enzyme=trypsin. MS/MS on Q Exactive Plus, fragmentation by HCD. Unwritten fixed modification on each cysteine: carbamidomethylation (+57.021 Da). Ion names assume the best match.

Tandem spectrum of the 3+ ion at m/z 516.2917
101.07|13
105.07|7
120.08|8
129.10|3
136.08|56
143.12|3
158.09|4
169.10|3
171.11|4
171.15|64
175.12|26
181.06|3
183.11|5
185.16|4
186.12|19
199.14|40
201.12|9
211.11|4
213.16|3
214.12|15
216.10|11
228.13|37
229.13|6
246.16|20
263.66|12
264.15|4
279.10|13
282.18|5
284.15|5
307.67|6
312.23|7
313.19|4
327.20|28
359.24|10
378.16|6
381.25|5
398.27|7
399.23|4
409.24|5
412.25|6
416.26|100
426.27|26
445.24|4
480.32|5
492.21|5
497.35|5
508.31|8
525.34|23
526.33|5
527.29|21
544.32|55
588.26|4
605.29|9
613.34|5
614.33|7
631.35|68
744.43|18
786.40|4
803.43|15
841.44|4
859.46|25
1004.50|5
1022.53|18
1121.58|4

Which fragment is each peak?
[(175.12, "y1 +R"), (246.16, "y2 +A"), (359.24, "y3 +L"), (416.26, "y4 +G"), (544.32, "y5 +Q"), (631.35, "y6 +S"), (744.43, "y7 +L"), (859.46, "y8 +D"), (1022.53, "y9 +Y"), (1121.58, "y10 +V"), (199.14, "b2 +VV"), (312.23, "b3 +L"), (426.27, "b4 +N"), (525.34, "b5 +V"), (803.43, "b7 +YD"), (158.09, "y1-NH3"), (399.23, "y4-NH3"), (527.29, "y5-NH3"), (613.34, "y6-H2O"), (614.33, "y6-NH3"), (307.67, "y6-NH3^2"), (841.44, "y8-H2O"), (1004.50, "y9-H2O"), (409.24, "b4-NH3"), (508.31, "b5-NH3"), (786.40, "b7-NH3"), (171.15, "a2"), (398.27, "a4"), (497.35, "a5"), (143.12, "internal GL-CO"), (171.11, "internal GL"), (183.11, "internal LS-H2O"), (185.16, "internal VL-CO"), (186.12, "internal NV-CO"), (201.12, "internal LS"), (213.16, "internal VL"), (214.12, "internal NV"), (216.10, "internal SQ"), (228.13, "internal LN"), (279.10, "internal YD"), (327.20, "internal VLN"), (378.16, "internal VYD"), (492.21, "internal NVYD"), (101.07, "imm Q"), (136.08, "imm Y")]

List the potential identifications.
#1 VVLNVYDLSQGLAR	0.99

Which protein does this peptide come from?
PPPDE domain-containing protein (AXG93_167s1330, A0A176WQP1), residues 8 to 21.